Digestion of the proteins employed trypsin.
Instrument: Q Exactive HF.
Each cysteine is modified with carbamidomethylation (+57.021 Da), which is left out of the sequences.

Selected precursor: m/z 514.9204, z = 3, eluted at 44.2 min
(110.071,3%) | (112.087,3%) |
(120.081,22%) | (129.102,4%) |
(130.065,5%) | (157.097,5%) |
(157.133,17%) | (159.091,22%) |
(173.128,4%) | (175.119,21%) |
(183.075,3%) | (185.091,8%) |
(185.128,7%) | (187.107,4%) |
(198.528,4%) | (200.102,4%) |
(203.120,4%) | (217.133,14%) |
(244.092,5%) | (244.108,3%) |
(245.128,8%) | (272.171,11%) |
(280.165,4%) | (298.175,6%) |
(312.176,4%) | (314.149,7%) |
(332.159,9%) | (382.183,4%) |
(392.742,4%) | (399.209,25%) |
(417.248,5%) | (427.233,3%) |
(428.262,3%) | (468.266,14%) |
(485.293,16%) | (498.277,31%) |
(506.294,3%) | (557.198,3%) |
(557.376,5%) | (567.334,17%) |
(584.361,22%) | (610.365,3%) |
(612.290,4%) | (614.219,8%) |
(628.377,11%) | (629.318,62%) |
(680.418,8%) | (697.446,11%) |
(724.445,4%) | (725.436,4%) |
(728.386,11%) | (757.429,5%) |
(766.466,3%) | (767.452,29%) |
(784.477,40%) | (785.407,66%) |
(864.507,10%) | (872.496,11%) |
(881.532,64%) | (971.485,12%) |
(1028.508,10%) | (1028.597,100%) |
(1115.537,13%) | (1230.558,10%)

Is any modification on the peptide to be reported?
No, none to report.

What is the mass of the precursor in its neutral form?
In daltons, 1541.739, from (m/z − 1.00728) × 3.

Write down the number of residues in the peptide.
It contains 14 residues.

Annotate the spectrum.
175.12,y1 +R
312.18,y2 +H
399.21,y3 +S
498.28,y4 +V
629.32,y5 +M
728.39,y6 +V
785.41,y7 +G
971.49,y8 +W
1028.51,y9 +G
1115.54,y10 +S
1230.56,y11 +D
185.13,b2 +LA
382.18,y3-NH3
612.29,y5-NH3
157.13,a2
110.07,imm(H)
112.09,imm(R-NH3)
159.09,imm(W)

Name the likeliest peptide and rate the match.
  LAQDSGWGVMVSHR 99%

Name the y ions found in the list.
y1, y2, y3, y4, y5, y6, y7, y8, y9, y10 and y11.

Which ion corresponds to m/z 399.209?
The m/z 399.209 peak is y3, meaning the last 3 residues (SHR), charge 1+.